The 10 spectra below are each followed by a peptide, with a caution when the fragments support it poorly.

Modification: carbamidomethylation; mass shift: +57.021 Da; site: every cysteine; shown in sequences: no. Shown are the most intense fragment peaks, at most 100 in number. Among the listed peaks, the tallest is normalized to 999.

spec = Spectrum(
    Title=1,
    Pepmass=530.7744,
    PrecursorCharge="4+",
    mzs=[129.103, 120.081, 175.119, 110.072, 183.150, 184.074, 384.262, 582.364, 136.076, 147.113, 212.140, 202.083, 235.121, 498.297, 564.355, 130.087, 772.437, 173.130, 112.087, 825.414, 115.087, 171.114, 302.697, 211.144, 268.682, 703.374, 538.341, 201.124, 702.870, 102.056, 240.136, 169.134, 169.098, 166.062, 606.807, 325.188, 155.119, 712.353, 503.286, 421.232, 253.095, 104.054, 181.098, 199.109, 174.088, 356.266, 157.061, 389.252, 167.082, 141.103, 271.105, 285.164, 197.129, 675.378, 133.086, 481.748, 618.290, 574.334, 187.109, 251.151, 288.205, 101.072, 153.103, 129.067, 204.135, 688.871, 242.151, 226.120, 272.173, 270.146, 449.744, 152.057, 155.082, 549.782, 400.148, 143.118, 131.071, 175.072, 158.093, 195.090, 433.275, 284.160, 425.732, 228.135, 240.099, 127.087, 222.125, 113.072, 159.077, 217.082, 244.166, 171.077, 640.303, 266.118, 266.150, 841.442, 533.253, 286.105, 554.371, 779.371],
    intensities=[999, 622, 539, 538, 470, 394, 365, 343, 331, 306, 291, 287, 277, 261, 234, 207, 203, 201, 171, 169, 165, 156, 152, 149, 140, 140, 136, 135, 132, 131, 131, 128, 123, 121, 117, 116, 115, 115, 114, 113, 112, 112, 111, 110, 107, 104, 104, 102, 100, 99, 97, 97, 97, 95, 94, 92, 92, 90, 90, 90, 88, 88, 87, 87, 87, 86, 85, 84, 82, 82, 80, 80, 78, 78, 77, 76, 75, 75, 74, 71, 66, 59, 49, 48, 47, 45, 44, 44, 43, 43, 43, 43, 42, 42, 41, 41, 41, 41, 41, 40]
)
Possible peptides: unknown

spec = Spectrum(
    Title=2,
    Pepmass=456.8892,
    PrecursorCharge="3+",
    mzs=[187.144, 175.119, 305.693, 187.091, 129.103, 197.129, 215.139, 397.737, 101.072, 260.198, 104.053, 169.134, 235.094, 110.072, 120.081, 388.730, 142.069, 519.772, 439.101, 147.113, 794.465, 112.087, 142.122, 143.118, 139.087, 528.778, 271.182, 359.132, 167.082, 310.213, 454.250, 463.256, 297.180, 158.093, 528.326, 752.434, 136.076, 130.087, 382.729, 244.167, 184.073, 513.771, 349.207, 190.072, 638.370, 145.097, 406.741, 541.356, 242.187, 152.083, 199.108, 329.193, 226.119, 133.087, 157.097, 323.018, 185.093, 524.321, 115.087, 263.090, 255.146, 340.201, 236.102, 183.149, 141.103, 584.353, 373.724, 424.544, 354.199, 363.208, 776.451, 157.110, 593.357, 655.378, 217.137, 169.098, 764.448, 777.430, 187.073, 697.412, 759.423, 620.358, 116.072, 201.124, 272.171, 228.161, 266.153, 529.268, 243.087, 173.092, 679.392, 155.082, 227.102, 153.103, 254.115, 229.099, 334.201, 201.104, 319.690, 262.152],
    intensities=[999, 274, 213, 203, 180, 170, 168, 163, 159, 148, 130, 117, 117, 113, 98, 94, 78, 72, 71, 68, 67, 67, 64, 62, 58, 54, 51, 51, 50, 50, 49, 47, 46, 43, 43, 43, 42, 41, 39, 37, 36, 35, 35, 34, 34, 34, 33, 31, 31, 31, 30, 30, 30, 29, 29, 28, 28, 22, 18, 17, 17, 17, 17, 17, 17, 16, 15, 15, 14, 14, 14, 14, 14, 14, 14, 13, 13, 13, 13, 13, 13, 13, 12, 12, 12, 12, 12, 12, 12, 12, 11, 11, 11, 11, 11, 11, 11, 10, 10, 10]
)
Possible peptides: {"TIMMPSS(ph)PIRR": "95%"}
Mods: phosphorylation on S7 | Monoisotopic mass: 1367.6455 Da | Precursor error: +0.2 ppm
Identified fragments:
y1: 175.12
y4: 541.36
y4++: 271.18
b2: 215.14
y1-H2O: 157.11
y1-NH3: 158.09
y4-NH3: 524.32
y5-H3PO4++: 305.69
y6-H3PO4: 697.41
y6-H3PO4++: 349.21
y7-H3PO4: 794.47
y7-H3PO4++: 397.74
y8-H3PO4++: 463.26
y9-H3PO4++: 528.78
b2-H2O: 197.13
a2: 187.14
int. PS-CO: 157.10
int. PS-H2O: 167.08
int. PS: 185.09
int. MP-CO: 201.10
int. MP: 229.10
int. MM-CO: 235.09
int. MM: 263.09
immonium M: 104.05
immonium R-NH3: 112.09

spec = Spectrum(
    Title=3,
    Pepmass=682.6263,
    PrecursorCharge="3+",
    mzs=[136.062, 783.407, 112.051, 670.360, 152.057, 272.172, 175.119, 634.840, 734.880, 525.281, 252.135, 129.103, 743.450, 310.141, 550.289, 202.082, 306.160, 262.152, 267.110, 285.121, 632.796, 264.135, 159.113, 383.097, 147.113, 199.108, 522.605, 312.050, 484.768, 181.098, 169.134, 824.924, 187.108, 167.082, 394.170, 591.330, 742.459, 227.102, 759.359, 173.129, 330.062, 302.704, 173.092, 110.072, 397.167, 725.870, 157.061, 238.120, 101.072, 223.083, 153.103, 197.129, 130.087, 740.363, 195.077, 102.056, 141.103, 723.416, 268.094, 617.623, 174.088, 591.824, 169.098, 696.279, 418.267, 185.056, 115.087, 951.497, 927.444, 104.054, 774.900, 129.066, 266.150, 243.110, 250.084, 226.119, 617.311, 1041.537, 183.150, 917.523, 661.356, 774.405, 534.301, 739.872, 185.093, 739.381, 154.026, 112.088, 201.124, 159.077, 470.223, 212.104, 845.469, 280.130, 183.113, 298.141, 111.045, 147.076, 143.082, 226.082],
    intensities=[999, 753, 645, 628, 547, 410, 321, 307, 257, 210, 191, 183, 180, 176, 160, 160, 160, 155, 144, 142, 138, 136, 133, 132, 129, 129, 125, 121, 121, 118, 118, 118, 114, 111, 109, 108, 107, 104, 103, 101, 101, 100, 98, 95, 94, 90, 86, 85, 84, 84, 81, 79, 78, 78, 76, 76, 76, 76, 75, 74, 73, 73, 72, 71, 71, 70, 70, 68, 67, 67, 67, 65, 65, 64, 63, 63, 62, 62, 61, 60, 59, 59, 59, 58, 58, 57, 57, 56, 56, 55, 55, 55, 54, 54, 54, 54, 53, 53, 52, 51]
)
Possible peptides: {"NST(ph)PEASNVSSLRPPS(ph)SR": "65%", "NST(ph)PEASNVS(ph)SLRPPSSR": "15%", "NST(ph)PEASNVSS(ph)LRPPSSR": "10%", "NST(ph)PEASNVSSLRPPSS(ph)R": "5%"}
The site of the modification is ambiguous.
Identified fragments for the first candidate:
y1: 175.12
y2: 262.15
b2: 202.08
b3: 383.10
y5-H3PO4: 525.28
y9-H3PO4++: 484.77
y10-H3PO4++: 534.30
y11-H3PO4++: 591.33
y12-H3PO4++: 634.84
y13-H3PO4++: 670.36
y14-H3PO4++: 734.88
y15-H3PO4++: 783.41
b2-NH3: 185.06
b3-H3PO4: 285.12
a2: 174.09
int. PEA-H2O: 280.13
int. PEA: 298.14
immonium E: 102.06
immonium R-NH3: 112.09
y11-H3PO4++ isotope: 591.82

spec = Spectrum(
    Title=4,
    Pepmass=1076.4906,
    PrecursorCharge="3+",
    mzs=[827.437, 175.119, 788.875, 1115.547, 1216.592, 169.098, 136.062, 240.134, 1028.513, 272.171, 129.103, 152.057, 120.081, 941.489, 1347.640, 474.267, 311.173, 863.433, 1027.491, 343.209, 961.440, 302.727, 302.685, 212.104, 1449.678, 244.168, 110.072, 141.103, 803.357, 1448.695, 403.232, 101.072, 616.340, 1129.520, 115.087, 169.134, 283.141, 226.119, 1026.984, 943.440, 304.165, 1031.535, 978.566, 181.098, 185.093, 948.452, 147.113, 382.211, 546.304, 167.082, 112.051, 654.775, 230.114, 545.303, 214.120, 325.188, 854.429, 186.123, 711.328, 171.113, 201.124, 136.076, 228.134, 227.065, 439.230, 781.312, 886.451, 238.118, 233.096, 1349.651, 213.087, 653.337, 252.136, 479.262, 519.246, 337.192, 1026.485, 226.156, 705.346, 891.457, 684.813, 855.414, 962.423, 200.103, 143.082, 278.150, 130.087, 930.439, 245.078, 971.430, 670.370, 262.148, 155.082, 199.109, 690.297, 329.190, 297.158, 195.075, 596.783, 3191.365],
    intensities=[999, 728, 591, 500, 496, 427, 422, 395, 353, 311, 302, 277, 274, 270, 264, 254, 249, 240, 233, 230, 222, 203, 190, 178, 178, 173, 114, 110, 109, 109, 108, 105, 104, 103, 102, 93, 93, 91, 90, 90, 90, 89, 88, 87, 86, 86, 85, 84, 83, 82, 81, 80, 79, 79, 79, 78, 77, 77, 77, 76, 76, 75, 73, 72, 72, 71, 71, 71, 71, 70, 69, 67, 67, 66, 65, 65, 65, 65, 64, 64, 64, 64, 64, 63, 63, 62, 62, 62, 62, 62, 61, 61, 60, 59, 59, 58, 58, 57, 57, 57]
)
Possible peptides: unassigned

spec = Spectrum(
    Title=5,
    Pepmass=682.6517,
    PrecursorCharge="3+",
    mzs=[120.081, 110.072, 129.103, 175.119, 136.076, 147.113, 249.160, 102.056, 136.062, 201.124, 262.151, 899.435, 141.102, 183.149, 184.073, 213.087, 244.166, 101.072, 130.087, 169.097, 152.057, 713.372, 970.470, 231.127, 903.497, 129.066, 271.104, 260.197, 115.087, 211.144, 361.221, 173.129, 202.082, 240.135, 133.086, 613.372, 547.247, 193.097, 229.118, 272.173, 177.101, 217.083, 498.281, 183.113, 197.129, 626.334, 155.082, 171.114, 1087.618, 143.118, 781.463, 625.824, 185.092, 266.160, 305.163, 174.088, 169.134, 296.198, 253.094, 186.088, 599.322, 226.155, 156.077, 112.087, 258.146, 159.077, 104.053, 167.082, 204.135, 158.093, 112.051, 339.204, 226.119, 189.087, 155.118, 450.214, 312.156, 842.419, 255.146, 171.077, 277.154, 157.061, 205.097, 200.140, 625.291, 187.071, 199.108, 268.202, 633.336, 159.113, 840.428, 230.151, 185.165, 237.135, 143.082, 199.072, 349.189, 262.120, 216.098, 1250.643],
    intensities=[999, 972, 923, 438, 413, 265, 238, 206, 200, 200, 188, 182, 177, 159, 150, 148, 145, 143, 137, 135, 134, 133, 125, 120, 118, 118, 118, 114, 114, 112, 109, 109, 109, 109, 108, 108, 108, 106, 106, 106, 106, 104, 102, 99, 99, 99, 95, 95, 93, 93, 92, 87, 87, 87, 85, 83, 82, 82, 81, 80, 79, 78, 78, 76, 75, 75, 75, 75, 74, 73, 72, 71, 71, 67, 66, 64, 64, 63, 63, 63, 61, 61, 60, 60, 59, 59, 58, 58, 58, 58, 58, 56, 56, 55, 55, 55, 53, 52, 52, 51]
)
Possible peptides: {"KHSVASGLS(ph)EAGENTHVSR": "45%", "KHS(ph)VASGLSEAGENTHVSR": "25%", "KHSVAS(ph)GLSEAGENTHVSR": "25%"}
The site of the modification is ambiguous.
Identified fragments for the first candidate:
y1: 175.12
y2: 262.15
y3: 361.22
y4: 498.28
y5: 599.32
y6: 713.37
y7: 842.42
y8: 899.44
y8++: 450.21
y9: 970.47
b2: 266.16
b3++: 177.10
y1-NH3: 158.09
int. ASG: 216.10
int. SVA-H2O: 240.14
int. SVA: 258.15
immonium E: 102.06
immonium H: 110.07
immonium R-NH3: 112.09

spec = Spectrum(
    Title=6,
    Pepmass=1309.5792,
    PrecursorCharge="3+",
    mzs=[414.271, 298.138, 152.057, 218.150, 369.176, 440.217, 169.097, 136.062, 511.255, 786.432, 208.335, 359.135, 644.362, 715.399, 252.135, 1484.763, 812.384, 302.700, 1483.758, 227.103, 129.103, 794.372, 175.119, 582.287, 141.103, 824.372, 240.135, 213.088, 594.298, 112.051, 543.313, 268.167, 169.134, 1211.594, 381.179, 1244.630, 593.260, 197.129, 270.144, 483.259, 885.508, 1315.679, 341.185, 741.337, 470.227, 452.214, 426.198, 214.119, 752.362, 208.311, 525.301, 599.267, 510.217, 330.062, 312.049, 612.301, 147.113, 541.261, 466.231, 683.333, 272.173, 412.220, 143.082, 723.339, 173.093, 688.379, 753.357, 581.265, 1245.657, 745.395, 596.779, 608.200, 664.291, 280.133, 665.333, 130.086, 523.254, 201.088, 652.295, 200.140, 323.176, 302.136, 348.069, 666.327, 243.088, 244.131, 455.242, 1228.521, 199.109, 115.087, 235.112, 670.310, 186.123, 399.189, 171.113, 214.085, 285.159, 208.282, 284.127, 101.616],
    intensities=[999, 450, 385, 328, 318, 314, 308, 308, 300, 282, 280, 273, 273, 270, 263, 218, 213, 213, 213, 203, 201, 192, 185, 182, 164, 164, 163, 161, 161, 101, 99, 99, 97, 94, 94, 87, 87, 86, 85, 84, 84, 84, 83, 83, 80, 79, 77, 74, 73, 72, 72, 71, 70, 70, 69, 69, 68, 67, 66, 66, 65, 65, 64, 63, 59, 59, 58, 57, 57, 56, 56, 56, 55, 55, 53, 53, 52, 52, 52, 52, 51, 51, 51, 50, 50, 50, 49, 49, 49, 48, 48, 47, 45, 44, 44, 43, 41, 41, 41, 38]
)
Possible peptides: none found

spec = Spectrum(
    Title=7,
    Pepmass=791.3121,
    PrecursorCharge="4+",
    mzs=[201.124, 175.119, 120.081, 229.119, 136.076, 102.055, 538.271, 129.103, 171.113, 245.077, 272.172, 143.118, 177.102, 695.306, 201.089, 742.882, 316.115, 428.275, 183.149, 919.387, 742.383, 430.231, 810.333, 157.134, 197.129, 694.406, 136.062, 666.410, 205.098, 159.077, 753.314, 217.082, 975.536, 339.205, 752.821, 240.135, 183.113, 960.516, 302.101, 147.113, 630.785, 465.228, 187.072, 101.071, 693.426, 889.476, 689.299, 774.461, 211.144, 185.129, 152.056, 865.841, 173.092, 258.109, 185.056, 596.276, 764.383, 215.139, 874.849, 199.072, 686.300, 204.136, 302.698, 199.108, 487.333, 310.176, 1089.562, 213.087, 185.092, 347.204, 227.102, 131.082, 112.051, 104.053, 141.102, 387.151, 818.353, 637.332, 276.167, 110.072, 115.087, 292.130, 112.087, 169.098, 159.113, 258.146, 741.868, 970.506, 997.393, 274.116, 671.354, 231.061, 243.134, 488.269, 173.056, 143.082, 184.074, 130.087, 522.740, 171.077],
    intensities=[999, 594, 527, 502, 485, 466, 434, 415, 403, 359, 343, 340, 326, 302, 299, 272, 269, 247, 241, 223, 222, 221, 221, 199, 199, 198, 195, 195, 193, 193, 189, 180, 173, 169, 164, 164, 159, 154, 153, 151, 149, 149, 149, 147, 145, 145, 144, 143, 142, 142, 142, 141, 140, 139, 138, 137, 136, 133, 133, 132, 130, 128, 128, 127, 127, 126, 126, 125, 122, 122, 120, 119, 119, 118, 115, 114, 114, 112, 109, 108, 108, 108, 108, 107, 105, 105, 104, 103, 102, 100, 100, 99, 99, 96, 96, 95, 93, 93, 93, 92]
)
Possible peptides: {"DLIDGEAELDDEEDDES(ph)FDEEAGDRPR selected as M+1": "99%"}
Mods: phosphorylation on S17 | Monoisotopic mass: 3160.2154 Da
Identified fragments:
y1: 175.12
y2: 272.17
y3: 428.28
y6: 671.35
y8++: 465.23
y9++: 522.74
y10++: 596.28
b2: 229.12
y11-H3PO4++: 630.79
y12-H3PO4++: 695.31
y13-H3PO4++: 752.82
y14-H3PO4++: 810.33
y15-H3PO4++: 874.85
a2: 201.12
int. GEA: 258.11
int. DGE: 302.10
int. GEAE: 387.15
immonium E: 102.06
immonium R-NH3: 112.09
immonium F: 120.08
y13-H3PO4++ isotope: 753.31

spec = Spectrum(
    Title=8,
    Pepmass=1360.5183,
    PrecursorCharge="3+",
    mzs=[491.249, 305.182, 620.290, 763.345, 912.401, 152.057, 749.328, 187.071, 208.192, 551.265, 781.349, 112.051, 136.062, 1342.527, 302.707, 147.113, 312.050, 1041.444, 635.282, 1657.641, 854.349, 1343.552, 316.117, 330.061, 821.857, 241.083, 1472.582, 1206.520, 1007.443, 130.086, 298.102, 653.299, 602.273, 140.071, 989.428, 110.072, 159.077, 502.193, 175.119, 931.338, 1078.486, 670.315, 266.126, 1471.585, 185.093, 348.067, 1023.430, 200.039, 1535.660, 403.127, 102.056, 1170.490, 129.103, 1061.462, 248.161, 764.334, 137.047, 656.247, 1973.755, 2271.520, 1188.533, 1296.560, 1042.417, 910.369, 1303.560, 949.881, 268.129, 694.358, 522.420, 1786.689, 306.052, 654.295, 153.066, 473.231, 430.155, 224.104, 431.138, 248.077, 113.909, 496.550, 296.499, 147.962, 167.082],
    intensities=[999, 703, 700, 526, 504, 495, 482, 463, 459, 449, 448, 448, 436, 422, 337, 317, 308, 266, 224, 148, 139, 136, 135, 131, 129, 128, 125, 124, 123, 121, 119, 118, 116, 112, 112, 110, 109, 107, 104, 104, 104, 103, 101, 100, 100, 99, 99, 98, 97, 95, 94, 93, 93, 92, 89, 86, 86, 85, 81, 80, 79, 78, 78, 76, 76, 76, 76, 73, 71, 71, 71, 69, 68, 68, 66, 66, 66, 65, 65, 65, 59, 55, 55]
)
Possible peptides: unknown

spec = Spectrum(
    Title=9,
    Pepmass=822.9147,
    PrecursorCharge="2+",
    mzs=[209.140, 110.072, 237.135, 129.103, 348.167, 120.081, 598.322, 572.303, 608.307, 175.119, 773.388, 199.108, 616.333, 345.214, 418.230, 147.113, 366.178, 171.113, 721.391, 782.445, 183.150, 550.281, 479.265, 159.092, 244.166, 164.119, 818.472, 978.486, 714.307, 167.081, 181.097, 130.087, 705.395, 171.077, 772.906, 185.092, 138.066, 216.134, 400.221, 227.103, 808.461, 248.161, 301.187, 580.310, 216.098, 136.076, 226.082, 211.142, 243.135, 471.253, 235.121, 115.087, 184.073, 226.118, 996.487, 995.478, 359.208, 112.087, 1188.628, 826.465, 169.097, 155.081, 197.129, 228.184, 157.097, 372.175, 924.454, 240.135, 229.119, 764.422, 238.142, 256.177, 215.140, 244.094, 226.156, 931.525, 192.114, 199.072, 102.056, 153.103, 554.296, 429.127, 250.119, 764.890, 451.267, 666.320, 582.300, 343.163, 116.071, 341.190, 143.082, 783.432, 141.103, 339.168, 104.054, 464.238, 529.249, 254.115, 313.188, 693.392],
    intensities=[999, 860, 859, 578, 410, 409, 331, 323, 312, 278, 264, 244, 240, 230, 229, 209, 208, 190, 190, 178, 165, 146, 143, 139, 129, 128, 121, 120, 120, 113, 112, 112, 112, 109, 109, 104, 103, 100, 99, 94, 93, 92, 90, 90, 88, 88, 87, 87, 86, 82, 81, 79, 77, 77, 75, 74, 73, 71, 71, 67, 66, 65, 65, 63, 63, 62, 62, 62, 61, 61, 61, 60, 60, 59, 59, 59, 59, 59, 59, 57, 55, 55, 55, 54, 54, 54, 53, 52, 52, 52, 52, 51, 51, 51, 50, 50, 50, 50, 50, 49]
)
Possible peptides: {"HVEIEIPIPTS(ph)TTK": "60%", "HVEIEIPIPTST(ph)TK": "25%", "HVEIEIPIPT(ph)STTK": "10%"}
The site of the modification is ambiguous.
Identified fragments for the first candidate:
y1: 147.11
y2: 248.16
y6: 714.31
y8: 924.45
b2: 237.14
b3: 366.18
b4: 479.27
b5: 608.31
b6: 721.39
b8: 931.53
y1-H2O: 129.10
y1-NH3: 130.09
y4-H3PO4: 418.23
y6-H3PO4: 616.33
y8-H3PO4: 826.47
y13-H3PO4++: 705.40
b3-H2O: 348.17
a2: 209.14
a4: 451.27
a5: 580.31
a6: 693.39
int. EIE: 372.18
int. VEIE: 471.25
immonium E: 102.06
immonium H: 110.07
b2 isotope: 238.14

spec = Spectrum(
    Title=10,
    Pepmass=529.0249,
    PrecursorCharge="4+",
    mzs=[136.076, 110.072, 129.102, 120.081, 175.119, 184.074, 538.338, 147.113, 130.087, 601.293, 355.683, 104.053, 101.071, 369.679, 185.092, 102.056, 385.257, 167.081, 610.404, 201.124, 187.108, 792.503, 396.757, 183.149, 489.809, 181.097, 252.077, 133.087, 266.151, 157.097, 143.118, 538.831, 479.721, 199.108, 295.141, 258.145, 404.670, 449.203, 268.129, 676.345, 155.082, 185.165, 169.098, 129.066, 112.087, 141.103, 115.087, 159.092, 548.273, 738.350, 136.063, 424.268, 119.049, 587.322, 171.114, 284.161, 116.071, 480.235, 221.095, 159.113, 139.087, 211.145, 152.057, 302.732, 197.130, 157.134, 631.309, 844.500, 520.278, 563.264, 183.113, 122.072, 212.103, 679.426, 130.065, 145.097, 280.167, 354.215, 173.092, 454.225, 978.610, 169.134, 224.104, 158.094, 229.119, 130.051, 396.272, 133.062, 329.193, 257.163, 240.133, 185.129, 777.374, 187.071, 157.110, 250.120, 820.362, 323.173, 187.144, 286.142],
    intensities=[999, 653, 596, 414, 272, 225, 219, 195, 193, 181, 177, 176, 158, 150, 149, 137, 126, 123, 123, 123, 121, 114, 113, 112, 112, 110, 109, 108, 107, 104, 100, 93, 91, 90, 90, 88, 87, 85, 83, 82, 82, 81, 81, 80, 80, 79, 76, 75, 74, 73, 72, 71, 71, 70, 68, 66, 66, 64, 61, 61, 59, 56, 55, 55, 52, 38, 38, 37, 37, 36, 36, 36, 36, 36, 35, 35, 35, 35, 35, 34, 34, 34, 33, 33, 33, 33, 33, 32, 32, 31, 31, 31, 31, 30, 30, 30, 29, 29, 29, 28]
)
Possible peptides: {"SPTYVTQYPSVLS(ph)PKPLR": "98%"}
Mods: phosphorylation on S13 | Monoisotopic mass: 2112.0657 Da | Precursor error: +2.3 ppm
Identified fragments:
y1: 175.12
y3: 385.26
y5: 610.40
y10++: 587.32
b2: 185.09
b3: 286.14
b4: 449.20
b5: 548.27
b7: 777.37
y1-H2O: 157.11
y1-NH3: 158.09
y6-H3PO4: 679.43
y7-H3PO4: 792.50
y7-H3PO4++: 396.76
y9-H3PO4: 978.61
y9-H3PO4++: 489.81
y10-H3PO4++: 538.34
b2-H2O: 167.08
b3-H2O: 268.13
b6-H2O: 631.31
a2: 157.10
a3: 258.15
a5: 520.28
int. PSV-H2O: 266.15
int. PSV: 284.16
immonium Q: 101.07
immonium R-NH3: 112.09
immonium Y: 136.08
y10-H3PO4++ isotope: 538.83

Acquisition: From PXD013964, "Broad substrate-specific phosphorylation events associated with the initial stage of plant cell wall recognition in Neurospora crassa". Source organism: Neurospora crassa. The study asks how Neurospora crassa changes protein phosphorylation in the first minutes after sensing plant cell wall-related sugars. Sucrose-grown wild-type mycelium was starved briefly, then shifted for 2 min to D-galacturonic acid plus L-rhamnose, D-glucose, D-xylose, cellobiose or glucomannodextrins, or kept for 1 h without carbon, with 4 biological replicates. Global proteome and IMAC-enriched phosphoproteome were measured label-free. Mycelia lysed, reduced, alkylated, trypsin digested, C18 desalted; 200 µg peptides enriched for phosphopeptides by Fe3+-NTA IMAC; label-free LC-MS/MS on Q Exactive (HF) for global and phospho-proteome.